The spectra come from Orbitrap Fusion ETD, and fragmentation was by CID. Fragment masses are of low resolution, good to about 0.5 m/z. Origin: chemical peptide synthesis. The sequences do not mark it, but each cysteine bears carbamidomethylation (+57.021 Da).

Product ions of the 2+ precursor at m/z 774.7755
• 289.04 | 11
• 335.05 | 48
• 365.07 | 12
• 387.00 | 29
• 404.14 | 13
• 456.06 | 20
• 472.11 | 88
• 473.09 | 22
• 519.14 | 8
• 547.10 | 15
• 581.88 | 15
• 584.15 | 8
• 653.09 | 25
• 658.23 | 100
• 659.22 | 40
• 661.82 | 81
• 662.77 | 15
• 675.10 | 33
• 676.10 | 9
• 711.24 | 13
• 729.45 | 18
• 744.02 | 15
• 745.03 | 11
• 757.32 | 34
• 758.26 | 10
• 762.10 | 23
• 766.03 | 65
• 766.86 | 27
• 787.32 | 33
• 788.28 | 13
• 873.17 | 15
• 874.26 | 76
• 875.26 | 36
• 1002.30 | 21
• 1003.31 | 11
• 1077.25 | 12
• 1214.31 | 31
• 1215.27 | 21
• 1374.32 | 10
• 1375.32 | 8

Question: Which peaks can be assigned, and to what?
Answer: [(335.05, "y(2) +CR"), (472.11, "y(3) +H"), (658.23, "y(4) +W"), (787.32, "y(5) +E"), (874.26, "y(6) +S"), (1002.30, "y(7) +Q"), (581.88, "y(8)²⁺ +C"), (661.82, "y(9)²⁺ +C"), (387.00, "b(3) +(pyro)-QDC"), (547.10, "b(4) +C"), (675.10, "b(5) +Q"), (762.10, "b(6) +S"), (1077.25, "b(8) +EW"), (1214.31, "b(9) +H"), (1374.32, "b(10) +C"), (744.02, "b(6)-H2O"), (873.17, "b(7)-H2O"), (519.14, "a(4)"), (766.03, "parent-H2O²⁺"), (473.09, "y(3) isotope"), (659.22, "y(4) isotope"), (676.10, "b(5) isotope"), (788.28, "y(5) isotope"), (875.26, "y(6) isotope"), (1003.31, "y(7) isotope"), (1215.27, "b(9) isotope"), (1375.32, "b(10) isotope")]

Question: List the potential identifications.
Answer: {"(pyro)-QDCCQSEWHCR": "almost certain"}

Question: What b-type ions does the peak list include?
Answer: b3, b4, b5, b6, b8, b9 and b10.

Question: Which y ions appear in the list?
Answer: y2, y3, y4, y5, y6, y7, y8 and y9.

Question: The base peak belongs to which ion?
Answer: The ion at m/z 658.23 is y(4), corresponding to the last 4 residues (WHCR), charge 1+.